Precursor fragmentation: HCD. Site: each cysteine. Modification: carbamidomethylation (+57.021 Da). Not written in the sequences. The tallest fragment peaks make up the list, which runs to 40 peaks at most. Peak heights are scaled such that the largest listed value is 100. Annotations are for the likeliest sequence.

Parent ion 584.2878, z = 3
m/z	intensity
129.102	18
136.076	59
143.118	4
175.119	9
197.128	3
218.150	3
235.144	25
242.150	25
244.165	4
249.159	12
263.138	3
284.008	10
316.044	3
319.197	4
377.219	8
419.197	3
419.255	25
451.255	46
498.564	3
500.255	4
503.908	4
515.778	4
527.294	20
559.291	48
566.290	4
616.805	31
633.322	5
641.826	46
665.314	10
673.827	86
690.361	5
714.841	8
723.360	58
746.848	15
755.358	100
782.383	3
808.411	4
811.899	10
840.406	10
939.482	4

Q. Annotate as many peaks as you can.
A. 175.119: y1 +R; 451.255: y7^2; 515.778: y8^2 +E; 559.291: y9^2 +S; 616.805: y10^2 +D; 673.827: y11^2 +N; 755.358: y12^2 +Y; 503.908: y12^3; 811.899: y13^2 +L; 840.406: y14^2 +G; 242.150: b3 +AGL; 419.255: y7-CH4SO^2; 527.294: y9-CH4SO^2; 641.826: y11-CH4SO^2; 665.314: y11-NH3^2; 723.360: y12-CH4SO^2; 746.848: y12-NH3^2; 808.411: y14-CH4SO^2; 136.076: Imm-Y

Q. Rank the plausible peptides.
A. AGLYNDSEPPRKTM(+15.99)R
P(correct): 0.99